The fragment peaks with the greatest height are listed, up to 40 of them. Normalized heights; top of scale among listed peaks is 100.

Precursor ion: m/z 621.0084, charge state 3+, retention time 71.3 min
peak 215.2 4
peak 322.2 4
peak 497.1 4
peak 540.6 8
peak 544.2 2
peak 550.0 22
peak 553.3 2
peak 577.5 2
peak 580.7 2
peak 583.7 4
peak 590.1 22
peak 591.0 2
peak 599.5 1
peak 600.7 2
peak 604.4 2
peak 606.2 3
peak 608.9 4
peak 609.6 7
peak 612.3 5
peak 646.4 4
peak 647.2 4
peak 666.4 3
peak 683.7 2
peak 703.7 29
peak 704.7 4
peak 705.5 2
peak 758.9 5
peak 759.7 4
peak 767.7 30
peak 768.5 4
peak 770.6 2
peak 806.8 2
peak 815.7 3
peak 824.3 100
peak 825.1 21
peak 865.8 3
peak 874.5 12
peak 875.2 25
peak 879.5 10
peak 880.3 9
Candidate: ITLQNIVSGIQDKEFR
Probability correct: 99%
Modified residues: none; Share of listed intensity explained: 65%; Backbone bonds with an ion: 9 of 15; Measured neutral mass: 1860.003 Da
Annotated peaks: 215.2 [b2], 322.2 [y2], 497.1 [y8²⁺], 540.6 [y9²⁺], 550.0 [y14³⁺], 553.3 [b5-NH3], 590.1 [y10²⁺], 646.4 [y11²⁺], 666.4 [b6-NH3], 703.7 [y12²⁺], 767.7 [y13²⁺], 770.6 [b14²⁺], 824.3 [y14²⁺], 874.5 [y15²⁺]

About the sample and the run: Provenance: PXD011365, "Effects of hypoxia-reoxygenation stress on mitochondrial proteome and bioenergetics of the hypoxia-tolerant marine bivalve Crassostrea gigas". The sample was taken from Magallana gigas. The sample: material: gill mitochondria. Protein digestion was performed with trypsin. Fragmentation = CID. The fragment scans are low resolution (about ±0.5 m/z).